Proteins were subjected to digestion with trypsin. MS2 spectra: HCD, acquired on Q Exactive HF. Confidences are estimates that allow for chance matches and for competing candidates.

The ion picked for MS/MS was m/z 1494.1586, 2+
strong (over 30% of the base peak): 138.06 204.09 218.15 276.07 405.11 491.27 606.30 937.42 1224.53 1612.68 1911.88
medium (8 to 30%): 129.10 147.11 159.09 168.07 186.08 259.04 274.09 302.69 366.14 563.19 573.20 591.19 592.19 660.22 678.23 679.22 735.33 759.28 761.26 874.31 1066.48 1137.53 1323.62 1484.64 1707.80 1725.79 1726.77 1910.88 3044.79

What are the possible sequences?
C(cam)DEWSVNSVGKIEC(cam)VSAETTEDC(cam)IAK
Estimated confidence: very high, 99%

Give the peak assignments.
y1-H2O at 129.10, y1 at 147.11, immonium W at 159.09, y2 at 218.15, b2 at 276.07, b3 at 405.11, y4 at 491.27, b4 at 591.19, y5 at 606.30, b5-H2O at 660.22, b5 at 678.23, y6 at 735.33, b6-H2O at 759.28, b7-NH3 at 874.31, y8 at 937.42, y9 at 1066.48, y10 at 1137.53, y11 at 1224.53, y12 at 1323.62, y14 at 1612.68, y15 at 1725.79, y17 at 1910.88, y17 isotope at 1911.88

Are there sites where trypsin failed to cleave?
Missed cleavage count: 1; located after K11.

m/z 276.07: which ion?
What appears at m/z 276.07 is b2, namely the first 2 residues (CD), charge 1+.

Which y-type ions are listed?
y1, y2, y4, y5, y6, y8, y9, y10, y11, y12, y14, y15 and y17.

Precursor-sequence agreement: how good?
A theoretical m/z of 1494.1570 puts the error at +1.1 ppm.